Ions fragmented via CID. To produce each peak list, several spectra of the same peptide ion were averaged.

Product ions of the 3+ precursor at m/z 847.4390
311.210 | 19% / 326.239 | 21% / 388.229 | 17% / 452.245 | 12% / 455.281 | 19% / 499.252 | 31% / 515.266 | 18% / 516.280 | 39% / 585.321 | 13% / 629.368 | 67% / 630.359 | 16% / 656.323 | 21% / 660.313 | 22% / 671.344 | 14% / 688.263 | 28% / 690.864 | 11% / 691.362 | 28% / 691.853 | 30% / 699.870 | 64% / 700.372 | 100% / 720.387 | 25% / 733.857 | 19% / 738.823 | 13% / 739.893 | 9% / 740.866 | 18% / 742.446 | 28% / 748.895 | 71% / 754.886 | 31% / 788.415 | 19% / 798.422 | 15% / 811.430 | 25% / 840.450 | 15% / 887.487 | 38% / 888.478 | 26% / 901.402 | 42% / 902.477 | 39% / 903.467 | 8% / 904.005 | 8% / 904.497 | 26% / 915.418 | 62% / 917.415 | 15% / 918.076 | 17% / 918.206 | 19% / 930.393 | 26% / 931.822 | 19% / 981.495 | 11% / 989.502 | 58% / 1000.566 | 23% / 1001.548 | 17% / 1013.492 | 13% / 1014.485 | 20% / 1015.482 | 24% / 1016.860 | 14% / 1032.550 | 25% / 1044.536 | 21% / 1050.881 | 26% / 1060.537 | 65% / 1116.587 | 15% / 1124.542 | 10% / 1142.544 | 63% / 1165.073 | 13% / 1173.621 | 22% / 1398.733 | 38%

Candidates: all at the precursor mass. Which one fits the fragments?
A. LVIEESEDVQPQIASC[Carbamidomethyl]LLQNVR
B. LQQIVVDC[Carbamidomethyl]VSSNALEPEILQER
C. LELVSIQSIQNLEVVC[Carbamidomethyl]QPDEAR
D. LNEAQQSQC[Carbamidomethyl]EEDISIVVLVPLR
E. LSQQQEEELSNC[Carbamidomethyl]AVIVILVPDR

The answer is A, LVIEESEDVQPQIASC[Carbamidomethyl]LLQNVR. Per candidate, the matched b and y ions number 16 for A, 5 for B, 1 for C, 0 for D and 1 for E.

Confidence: confident
Fragment assignments: 326.24 b3, 388.23 y3, 455.28 b4, 499.25 y4-NH3, 516.28 y4, 629.37 y5, 671.34 b6, 690.86 y12-H2O²⁺, 691.36 y12-NH3²⁺, 691.85 y12-NH3²⁺ isotope, 699.87 y12²⁺, 700.37 y12²⁺ isotope, 742.45 y6, 754.89 y13-H2O²⁺, 902.48 y7, 903.47 y7 isotope, 915.42 b8, 989.50 y8, 1014.49 b9, 1015.48 b9 isotope, 1060.54 y9, 1124.54 b10-H2O, 1142.54 b10, 1173.62 y10, 1398.73 y12